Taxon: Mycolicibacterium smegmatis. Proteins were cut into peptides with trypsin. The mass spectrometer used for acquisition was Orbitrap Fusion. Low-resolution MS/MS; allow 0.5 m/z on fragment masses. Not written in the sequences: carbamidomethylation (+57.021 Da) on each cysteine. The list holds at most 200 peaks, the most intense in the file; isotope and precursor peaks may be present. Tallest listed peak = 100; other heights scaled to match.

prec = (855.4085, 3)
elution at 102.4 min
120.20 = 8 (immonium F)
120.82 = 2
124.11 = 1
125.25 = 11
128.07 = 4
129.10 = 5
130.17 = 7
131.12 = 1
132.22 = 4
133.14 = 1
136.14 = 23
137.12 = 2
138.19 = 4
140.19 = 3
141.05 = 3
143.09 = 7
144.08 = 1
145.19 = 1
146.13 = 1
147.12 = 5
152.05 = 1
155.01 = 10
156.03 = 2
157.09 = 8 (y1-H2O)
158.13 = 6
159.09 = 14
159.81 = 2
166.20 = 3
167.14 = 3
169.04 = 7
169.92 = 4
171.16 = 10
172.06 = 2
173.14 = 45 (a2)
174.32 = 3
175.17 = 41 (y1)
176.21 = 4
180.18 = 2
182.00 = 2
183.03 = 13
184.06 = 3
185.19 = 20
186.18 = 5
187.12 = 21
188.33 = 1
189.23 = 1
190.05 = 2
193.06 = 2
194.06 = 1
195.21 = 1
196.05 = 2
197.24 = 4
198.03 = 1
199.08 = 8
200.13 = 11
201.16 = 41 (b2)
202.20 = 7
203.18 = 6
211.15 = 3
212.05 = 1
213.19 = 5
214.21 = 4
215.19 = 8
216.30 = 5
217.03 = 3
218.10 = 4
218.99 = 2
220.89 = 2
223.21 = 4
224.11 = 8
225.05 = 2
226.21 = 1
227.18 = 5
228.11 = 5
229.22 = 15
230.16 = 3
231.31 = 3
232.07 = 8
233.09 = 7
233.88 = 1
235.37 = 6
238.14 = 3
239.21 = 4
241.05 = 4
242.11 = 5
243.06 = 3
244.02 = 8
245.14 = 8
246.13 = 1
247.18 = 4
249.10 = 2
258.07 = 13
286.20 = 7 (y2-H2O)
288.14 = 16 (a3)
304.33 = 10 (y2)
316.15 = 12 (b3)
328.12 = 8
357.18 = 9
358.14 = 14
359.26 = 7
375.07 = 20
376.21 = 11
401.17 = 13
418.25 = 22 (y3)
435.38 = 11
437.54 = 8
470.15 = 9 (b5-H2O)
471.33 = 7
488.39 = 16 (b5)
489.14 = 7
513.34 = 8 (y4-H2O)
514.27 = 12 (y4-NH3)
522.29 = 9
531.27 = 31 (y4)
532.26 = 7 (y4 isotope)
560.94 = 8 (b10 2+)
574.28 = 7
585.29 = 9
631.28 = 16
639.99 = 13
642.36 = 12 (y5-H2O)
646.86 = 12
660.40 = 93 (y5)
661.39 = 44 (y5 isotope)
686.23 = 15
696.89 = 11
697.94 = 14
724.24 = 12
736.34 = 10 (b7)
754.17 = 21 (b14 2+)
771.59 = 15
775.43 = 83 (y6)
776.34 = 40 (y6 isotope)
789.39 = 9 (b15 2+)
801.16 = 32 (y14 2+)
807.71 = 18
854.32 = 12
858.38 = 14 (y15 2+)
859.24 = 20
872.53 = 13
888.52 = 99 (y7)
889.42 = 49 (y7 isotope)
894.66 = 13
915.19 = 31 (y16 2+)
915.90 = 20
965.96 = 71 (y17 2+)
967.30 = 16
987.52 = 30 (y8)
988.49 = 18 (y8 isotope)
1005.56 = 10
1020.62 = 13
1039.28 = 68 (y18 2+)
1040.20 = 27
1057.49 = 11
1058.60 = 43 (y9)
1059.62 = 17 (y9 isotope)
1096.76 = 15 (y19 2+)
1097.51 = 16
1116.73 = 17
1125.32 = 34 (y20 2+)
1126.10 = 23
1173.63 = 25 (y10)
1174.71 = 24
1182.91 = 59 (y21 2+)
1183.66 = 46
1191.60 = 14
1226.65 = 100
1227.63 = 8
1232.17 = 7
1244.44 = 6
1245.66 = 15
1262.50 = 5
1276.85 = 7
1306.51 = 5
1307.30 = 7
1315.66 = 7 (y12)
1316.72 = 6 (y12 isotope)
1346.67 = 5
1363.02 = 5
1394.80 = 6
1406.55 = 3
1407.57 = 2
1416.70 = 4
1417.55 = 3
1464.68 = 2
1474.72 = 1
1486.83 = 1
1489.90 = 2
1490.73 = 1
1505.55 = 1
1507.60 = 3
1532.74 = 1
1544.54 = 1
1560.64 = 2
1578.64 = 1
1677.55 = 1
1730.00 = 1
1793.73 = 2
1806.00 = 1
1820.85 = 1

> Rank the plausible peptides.
LSDGDFTLDREAADAVLDEINER - 99%